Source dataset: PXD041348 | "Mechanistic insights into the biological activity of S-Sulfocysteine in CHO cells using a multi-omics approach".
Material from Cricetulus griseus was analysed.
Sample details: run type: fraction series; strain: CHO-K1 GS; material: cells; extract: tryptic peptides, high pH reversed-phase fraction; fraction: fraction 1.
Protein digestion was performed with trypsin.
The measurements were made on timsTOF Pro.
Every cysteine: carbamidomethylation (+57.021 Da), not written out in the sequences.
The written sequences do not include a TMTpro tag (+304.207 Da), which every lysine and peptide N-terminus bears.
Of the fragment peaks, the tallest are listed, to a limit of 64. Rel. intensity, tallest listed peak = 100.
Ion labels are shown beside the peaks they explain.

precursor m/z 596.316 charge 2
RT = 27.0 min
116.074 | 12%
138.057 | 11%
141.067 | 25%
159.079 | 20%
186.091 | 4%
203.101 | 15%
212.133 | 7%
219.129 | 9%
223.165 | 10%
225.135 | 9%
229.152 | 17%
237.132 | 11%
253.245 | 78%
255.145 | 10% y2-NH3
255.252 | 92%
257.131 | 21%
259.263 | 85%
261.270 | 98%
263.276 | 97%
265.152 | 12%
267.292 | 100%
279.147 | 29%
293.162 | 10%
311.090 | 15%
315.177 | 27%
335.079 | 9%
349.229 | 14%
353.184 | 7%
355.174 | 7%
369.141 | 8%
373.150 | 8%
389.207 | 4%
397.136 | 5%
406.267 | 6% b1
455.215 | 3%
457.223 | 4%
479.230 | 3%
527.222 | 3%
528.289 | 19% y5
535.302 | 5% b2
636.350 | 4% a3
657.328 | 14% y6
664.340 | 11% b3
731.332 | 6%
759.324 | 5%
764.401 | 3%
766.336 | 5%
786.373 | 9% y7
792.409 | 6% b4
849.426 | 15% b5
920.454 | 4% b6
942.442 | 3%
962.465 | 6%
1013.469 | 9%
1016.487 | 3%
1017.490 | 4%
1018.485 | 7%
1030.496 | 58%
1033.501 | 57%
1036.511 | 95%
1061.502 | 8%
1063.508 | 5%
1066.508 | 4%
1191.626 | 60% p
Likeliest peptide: TEEQGAPR
Conf.: good
Close rivals: -
Modified residues: only the fixed ones
Chemical formula: C43[13C]7H83N13[15N]2O18
Monoisotopic mass: 1190.6216 Da
Share of listed intensity explained: 12%
Bonds covered: 6 of 7
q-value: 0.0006
Species: Cricetulus griseus
Stretches of unproven order: P7-R8